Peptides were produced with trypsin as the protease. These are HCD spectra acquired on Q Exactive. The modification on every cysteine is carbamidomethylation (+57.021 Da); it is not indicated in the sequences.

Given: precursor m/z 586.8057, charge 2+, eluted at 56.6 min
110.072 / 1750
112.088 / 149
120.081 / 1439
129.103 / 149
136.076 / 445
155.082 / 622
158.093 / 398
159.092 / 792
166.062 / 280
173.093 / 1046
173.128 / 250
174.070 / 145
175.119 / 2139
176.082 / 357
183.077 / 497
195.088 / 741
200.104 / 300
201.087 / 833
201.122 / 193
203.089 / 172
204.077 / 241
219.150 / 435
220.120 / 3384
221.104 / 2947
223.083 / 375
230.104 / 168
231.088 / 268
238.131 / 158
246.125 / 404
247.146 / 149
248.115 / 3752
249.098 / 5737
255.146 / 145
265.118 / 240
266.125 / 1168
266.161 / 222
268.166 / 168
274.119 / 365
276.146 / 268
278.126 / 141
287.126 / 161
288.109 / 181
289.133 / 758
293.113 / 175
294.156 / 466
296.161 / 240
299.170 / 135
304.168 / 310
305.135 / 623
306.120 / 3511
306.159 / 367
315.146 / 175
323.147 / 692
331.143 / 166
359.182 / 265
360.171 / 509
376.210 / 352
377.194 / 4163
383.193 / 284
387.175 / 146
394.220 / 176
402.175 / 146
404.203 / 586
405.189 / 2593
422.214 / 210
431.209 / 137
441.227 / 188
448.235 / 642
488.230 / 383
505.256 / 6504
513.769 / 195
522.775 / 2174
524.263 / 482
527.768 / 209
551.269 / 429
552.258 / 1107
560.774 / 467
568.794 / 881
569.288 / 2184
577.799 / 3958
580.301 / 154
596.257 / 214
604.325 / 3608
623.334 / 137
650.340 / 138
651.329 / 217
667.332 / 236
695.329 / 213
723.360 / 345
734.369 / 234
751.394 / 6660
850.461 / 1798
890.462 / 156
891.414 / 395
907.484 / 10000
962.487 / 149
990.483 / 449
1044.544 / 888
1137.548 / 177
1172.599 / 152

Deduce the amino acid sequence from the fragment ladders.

Precursor record: m/z 586.8057 | charge 2+ | neutral mass 1171.597 Da.

From the C-terminus, the y series, with water plus one proton (19.018) as its origin:
y1 175.119: +156.101 = R
y2 306.159: +131.040 = M
y3 377.194: +71.035 = A
y4 448.235: +71.041 = A
y5 505.256: +57.021 = G
y6 604.325: +99.069 = V
y7 751.394: +147.069 = F
y8 850.461: +99.067 = V
y9 907.484: +57.023 = G
y10 1044.544: +137.060 = H
Step from the final y ion to the whole peptide (MH+): 128.06 = Q

b ladder (N-terminus first), start = proton (1.007):
b2 266.125: +265.118 = maybe H + Q; order not shown
b3 323.147: +57.022 = G
b4 422.214: +99.067 = V
b5 569.288: +147.074 = F

Match: QHGVFVGAAMR, calculated mass 1171.592 Da.

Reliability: 0.99
Identified fragments:
907.484 → y9
751.394 → y7
505.256 → y5
249.098 → b2-NH3
377.194 → y3
577.799 → parent-H2O++
248.115 → b2-H2O
604.325 → y6
306.120 → b3-NH3
405.189 → b4-NH3
569.288 → b5
522.775 → y10++
175.119 → y1
850.461 → y8
110.072 → imm. H
120.081 → imm. F
266.125 → b2
552.258 → b5-NH3
1044.544 → y10
289.133 → y2-NH3
195.088 → internal HG
323.147 → b3
448.235 → y4
305.135 → b3-H2O
404.203 → b4-H2O
360.171 → y3-NH3
294.156 → y6-NH3++
219.150 → internal VF-CO
551.269 → b5-H2O
158.093 → y1-NH3
488.230 → y5-NH3
306.159 → y2
304.168 → internal GVF
200.104 → internal GAA
734.369 → y7-NH3
651.329 → b6-NH3
422.214 → b4
441.227 → internal HGVF
394.220 → a4
331.143 → internal GAAM
238.131 → a2
890.462 → y9-NH3
1172.599 → parent
247.146 → internal VF
112.088 → imm. R-NH3
650.340 → b6-H2O
431.209 → y4-NH3
299.170 → internal VGAA